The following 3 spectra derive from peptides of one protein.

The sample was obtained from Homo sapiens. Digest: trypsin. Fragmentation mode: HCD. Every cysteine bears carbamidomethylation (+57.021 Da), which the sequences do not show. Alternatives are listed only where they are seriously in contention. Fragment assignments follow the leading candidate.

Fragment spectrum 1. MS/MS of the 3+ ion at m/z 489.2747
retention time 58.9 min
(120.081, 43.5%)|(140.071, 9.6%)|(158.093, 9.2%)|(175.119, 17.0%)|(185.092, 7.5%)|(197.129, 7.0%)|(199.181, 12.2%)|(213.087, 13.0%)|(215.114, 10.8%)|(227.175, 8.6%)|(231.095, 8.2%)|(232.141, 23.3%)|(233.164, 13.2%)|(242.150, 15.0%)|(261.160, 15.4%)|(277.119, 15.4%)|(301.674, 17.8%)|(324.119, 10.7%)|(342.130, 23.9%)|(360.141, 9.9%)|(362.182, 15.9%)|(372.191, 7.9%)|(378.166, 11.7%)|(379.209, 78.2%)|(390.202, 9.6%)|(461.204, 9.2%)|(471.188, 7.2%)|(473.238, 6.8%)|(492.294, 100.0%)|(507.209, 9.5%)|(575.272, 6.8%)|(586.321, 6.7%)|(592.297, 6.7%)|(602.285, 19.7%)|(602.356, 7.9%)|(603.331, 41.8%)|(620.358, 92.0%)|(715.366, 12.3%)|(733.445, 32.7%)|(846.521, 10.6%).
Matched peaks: 120.081 is Imm-F; 158.093 is y1-NH3; 175.119 is y1; 199.181 is int. LL-CO; 213.087 is b2-H2O; 215.114 is y2-NH3; 227.175 is int. LL; 231.095 is b2; 232.141 is y2; 233.164 is int. FL-CO; 242.150 is int. IQ; 261.160 is int. FL; 277.119 is int. EF; 342.130 is b3-H2O; 360.141 is b3; 362.182 is y3-NH3; 372.191 is int. EFL-H2O; 378.166 is int. TEF; 379.209 is y3; 390.202 is int. EFL; 492.294 is y4; 507.209 is b4; 602.285 is b5-H2O; 603.331 is y5-NH3; 620.358 is y5; 715.366 is b6-H2O; 846.521 is y7
Call: ETEFLLIQIFGR (0.99)

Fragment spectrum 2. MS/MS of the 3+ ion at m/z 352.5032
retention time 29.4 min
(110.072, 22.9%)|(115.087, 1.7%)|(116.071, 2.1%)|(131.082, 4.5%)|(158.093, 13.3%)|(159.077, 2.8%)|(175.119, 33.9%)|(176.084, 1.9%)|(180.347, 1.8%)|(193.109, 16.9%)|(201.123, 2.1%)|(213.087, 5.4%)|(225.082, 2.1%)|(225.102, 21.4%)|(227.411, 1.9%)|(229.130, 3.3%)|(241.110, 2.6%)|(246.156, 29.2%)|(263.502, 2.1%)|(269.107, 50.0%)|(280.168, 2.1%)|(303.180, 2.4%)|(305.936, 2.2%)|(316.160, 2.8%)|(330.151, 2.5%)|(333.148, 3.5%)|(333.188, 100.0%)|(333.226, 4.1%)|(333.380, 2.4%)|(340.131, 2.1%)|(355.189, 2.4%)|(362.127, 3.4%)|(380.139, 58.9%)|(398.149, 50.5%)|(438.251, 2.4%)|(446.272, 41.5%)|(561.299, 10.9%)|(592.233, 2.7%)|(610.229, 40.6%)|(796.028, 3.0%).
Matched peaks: 110.072 is Imm-H; 131.082 is int. SA-CO; 158.093 is y1-NH3; 159.077 is int. SA; 175.119 is y1; 201.123 is int. LS; 213.087 is int. PD; 229.130 is y2-NH3; 241.110 is a2; 246.156 is y2; 269.107 is b2; 316.160 is y3-NH3; 333.188 is y3; 380.139 is b3-H2O; 398.149 is b3; 446.272 is y4; 561.299 is y5; 610.229 is b5
Call: HMEPDLSAR (0.99)

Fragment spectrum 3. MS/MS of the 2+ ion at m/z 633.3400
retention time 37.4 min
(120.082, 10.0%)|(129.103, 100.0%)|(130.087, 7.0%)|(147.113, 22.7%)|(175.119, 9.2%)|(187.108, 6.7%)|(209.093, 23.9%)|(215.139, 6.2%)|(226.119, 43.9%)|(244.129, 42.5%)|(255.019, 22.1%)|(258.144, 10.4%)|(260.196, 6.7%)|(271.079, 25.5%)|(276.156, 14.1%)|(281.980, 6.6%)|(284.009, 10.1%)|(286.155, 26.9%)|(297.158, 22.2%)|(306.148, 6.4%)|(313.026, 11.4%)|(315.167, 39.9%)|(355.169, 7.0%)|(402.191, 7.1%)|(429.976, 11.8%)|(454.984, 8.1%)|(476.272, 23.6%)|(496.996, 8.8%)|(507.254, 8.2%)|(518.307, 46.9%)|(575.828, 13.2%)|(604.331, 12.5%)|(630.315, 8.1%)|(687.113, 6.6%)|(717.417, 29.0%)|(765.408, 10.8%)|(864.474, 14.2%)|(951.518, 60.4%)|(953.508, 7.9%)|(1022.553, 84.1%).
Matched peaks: 120.082 is Imm-F; 129.103 is y1-H2O; 130.087 is y1-NH3; 147.113 is y1; 226.119 is b2-H2O; 244.129 is b2; 258.144 is y2-H2O; 276.156 is y2; 297.158 is b3-H2O; 315.167 is b3; 476.272 is y4; 575.828 is y10++; 604.331 is y5; 717.417 is y6; 951.518 is y8; 1022.553 is y9
Call: DKASFLQTVQ(+0.98)K (0.99)

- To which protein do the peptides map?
  Evolutionarily conserved signaling intermediate in Toll pathway, mitochondrial (ECSIT, Q9BQ95).

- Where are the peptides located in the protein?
  DKASFLQTVQK (85-95), ETEFLLIQIFGR (178-189), HMEPDLSAR (233-241).

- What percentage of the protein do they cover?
  Sequence coverage is 7% (32 of 431 residues).